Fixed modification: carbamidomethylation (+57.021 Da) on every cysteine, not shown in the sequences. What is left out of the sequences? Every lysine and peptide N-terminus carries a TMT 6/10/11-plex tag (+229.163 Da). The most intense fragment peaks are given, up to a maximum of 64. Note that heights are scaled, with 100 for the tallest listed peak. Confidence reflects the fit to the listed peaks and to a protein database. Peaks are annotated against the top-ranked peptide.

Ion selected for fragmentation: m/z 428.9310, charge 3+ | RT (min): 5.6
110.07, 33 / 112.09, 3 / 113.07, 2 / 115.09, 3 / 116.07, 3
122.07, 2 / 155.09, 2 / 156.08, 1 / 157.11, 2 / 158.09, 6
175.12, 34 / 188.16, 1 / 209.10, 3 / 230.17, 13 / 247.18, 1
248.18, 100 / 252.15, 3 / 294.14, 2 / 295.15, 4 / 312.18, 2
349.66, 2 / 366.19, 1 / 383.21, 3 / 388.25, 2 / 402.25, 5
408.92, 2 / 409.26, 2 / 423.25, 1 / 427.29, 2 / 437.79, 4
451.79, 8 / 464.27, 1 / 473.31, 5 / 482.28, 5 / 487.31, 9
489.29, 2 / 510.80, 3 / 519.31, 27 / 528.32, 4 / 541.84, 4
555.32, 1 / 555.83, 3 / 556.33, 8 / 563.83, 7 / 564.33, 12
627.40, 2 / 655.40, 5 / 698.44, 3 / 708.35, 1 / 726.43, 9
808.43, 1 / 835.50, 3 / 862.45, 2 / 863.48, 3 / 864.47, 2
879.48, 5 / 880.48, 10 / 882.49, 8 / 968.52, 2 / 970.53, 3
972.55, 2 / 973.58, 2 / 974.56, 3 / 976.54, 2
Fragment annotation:
  175.12 y1 +R
  312.18 y2 +H
  383.21 y3 +A
  482.28 y4 +V
  402.25 b3^2 +KSE
  451.79 b4^2 +V
  487.31 b5^2 +A
  555.83 b6^2 +H
  157.11 y1-H2O
  158.09 y1-NH3
  295.15 y2-NH3
  366.19 y3-NH3
  464.27 y4-H2O
  423.25 parent-NH3^3
  110.07 H immonium
  112.09 R-NH3 immonium
  230.17 cleaved tag
Possible identities: {"KSEVAHR": "95%"}
Modifications: only the fixed ones; Calculated monoisotopic mass: 1283.7716 Da; Explained intensity: 33%; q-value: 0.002; Protein match: Albumin (ALB, P02768); Protein positions: 28-34; Measured neutral mass: 1283.771 Da; Termini: one end was not made by the enzyme; Order not shown by the fragments: K1-E3

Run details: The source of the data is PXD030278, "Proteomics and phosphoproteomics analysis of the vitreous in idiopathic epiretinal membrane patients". The specimen is from Homo sapiens. Recorded for this sample: material: vitreous humor. Peptides were generated by digestion with trypsin. Fragmentation by HCD; spectra measured on Orbitrap Exploris 480.